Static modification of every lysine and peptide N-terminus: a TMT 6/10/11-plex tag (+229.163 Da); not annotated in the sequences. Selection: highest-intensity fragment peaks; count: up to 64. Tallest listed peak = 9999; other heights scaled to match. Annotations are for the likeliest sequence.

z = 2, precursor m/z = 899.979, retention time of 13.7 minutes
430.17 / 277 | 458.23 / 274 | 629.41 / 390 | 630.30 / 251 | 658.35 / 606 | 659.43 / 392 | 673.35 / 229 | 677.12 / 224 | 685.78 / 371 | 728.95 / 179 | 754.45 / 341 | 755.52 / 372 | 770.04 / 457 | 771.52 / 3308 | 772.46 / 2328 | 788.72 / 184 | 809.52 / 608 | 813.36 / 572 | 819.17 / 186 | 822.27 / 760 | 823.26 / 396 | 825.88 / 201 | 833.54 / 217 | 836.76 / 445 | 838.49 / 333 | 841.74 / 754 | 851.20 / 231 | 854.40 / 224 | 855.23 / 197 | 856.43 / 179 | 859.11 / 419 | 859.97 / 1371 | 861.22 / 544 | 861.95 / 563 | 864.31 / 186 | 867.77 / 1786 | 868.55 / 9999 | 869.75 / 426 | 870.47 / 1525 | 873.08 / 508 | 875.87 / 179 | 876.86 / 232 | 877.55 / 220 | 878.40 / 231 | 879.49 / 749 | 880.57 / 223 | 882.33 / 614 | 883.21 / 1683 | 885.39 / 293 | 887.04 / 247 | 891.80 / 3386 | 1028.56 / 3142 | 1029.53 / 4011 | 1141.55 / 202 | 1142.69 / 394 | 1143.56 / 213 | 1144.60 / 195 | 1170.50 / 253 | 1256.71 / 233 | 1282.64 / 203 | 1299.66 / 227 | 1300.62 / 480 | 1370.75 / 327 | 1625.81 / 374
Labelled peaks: 430.17 (y4), 658.35 (y6), 458.23 (y8^2), 1028.56 (y9), 1299.66 (y12), 771.52 (b5), 1141.55 (b8), 1282.64 (y12-NH3), 754.45 (b5-NH3), 867.77 (b6-NH3), 891.80 (prec-NH3^2)
Assignment: NRGVDLQENNPASR
Confidence: very high, 98%
Also possible: none
Calculated mass: 1797.9285 Da
Cleavages seen: 5 of 13
Source protein: Ras-related protein Rab-5C (RAB5C, P51148)
Residues: 197-210

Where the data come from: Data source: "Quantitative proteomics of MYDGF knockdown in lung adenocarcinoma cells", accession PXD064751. The sample was prepared from Homo sapiens. The proteins were cleaved with trypsin. Instrument and fragmentation method: Orbitrap Fusion Lumos, CID. MS2 resolution: low (0.5 m/z tolerance).